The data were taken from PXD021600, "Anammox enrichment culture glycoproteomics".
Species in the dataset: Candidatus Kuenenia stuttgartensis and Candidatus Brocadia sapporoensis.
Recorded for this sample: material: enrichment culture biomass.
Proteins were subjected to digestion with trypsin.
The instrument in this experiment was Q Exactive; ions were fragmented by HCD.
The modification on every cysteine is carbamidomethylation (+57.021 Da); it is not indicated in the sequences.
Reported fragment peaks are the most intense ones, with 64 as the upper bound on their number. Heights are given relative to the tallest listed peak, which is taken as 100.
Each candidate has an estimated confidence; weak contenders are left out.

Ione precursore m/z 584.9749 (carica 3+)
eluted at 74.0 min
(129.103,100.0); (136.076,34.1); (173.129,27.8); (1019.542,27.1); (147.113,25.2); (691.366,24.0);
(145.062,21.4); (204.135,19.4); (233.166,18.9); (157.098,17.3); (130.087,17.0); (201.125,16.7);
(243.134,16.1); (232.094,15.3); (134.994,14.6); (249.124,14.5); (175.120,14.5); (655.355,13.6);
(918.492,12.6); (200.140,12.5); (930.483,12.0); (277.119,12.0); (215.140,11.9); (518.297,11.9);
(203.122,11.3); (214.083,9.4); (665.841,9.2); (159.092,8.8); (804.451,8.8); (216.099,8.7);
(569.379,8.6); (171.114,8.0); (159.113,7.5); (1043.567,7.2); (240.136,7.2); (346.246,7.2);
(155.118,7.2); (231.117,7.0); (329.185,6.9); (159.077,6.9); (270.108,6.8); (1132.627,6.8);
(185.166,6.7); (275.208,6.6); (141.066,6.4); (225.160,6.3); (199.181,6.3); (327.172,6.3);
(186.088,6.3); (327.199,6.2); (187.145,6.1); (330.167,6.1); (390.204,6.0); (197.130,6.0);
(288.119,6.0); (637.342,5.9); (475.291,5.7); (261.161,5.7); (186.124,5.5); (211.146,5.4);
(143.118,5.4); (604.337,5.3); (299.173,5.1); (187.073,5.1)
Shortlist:
1) SGSLEFITNLSEEAKK - 0.99
Monoisotopic mass: 1751.8941 Da
Intensity explained: 40%
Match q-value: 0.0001
Observed mass: 1751.903 Da
Residues the ladder does not order: S1-G2, L4-F6
Interpreted peaks: y1-18 (129.10) | y1-17 (130.09) | b2 (145.06) | y1 (147.11) | b3-18 (214.08) | b3 (232.09) | y2 (275.21) | internal-ITN (329.19) | internal-SLE (330.17) | y3 (346.25) | internal-LEF (390.20) | y4 (475.29) | y5 (604.34) | y6 (691.37) | y7 (804.45) | y8 (918.49) | y9 (1019.54) | y10 (1132.63)